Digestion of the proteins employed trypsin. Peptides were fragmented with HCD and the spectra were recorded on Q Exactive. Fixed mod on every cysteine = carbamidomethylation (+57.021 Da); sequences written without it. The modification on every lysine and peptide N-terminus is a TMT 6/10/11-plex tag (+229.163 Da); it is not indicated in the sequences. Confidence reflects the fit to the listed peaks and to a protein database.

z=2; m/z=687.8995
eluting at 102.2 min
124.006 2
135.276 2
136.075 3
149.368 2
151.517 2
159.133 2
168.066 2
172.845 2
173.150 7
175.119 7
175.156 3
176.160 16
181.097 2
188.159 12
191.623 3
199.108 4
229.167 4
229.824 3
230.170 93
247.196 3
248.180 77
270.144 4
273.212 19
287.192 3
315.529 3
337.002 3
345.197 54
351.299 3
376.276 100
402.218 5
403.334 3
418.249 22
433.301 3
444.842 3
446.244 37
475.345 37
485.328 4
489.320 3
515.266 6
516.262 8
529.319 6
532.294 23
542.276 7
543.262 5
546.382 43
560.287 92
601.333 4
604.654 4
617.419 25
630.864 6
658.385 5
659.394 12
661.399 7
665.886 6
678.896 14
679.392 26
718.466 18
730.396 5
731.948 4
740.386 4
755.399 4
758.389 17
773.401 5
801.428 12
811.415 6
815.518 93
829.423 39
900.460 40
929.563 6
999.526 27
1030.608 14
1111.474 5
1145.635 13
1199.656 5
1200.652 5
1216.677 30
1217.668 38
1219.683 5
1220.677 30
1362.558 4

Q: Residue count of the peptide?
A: A total of 9 residues.

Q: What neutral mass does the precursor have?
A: 1373.784 Da, from (m/z − 1.00728) × 2.

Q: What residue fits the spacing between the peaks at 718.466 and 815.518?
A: Gap of 97.052 observed, consistent with residue mass 97.053 for proline (P).

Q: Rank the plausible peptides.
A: DTNPTAAVK, 90%

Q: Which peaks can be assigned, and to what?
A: 376.276: y1+ | 230.170: tag ion | 815.518: y6+ | 560.287: b3+ | 345.197: b1+ | 546.382: y3+ | 900.460: b7+ | 829.423: b6+ | 446.244: b2+ | 475.345: y2+ | 999.526: b8+ | 679.392: precursor-NH3++ | 617.419: y4+ | 532.294: a3+ | 418.249: a2+ | 718.466: y5+ | 758.389: b5+ | 1030.608: y8+ | 678.896: precursor-H2O++ | 801.428: a6+ | 542.276: b3-H2O+ | 811.415: b6-H2O+ | 929.563: y7+ | 730.396: a5+ | 543.262: b3-NH3+ | 199.108: int(PT) | 270.144: int(PTA) | 181.097: int(PT-H2O)

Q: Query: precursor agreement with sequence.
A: m/z (calc) = 687.9033; error = -5.5 ppm.